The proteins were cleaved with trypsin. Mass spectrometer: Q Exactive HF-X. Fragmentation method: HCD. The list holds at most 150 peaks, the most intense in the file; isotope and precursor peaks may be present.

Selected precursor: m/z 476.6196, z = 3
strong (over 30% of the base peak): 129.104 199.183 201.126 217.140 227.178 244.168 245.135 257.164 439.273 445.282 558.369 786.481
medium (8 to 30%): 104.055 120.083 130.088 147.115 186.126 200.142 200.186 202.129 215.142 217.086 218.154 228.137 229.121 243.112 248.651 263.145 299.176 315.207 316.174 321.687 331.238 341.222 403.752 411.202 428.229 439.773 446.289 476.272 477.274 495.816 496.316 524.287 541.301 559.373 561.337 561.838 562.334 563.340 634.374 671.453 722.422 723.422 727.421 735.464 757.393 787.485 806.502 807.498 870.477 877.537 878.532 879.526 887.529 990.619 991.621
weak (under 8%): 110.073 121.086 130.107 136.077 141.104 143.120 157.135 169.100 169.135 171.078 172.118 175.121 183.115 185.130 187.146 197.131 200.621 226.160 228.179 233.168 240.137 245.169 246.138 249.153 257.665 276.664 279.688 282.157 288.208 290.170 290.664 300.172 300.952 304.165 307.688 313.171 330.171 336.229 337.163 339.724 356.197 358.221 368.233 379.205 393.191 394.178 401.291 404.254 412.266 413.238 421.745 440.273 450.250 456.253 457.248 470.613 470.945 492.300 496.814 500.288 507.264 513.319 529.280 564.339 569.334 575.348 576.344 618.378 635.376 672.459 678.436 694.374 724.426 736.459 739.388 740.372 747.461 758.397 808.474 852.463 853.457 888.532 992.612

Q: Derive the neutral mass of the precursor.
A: 1426.837 Da. Working: subtract the proton mass 1.00728 from the m/z, then multiply by 3.

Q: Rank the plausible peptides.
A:
#1 GKNQLTDLINLAK 0.99

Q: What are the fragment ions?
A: y1 +K at 147.115 | y2 +A at 218.154 | y3 +L at 331.238 | y4 +N at 445.282 | y5 +I at 558.369 | y5++ at 279.688 | y6 +L at 671.453 | y6++ at 336.229 | y7 +D at 786.481 | y8 +T at 887.529 | b2 +GK at 186.126 | b3 +N at 300.172 | b4 +Q at 428.229 | b6++ +LT at 321.687 | b7 +D at 757.393 | b7++ at 379.205 | b8 +L at 870.477 | y1-H2O at 129.104 | y1-NH3 at 130.088 | y2-H2O at 200.142 | y2-NH3 at 201.126 | y9-NH3++ at 492.300 | b2-NH3 at 169.100 | b3-H2O at 282.157 | b4-NH3 at 411.202 | b5-NH3 at 524.287 | b6-NH3++ at 313.171 | b7-H2O at 739.388 | b7-NH3 at 740.372 | b8-H2O at 852.463 | prec-H2O+++ at 470.613 | int NLA at 299.176 | int LTD at 330.171 | int LIN at 341.222 | int NQL at 356.197 | int DLIN at 456.253 | int NQLT at 457.248 | y1-H2O M+1 at 130.107 | y2-NH3 M+1 at 202.129 | y4 M+1 at 446.289 | prec-H2O+++ M+1 at 470.945 | y5 M+1 at 559.373 | y6 M+1 at 672.459 | b7 M+1 at 758.397 | y7 M+1 at 787.485 | y8 M+1 at 888.532

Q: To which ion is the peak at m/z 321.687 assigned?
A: Ion b6++ is the peak at m/z 321.687: the first 6 residues (GKNQLT), charge 2+.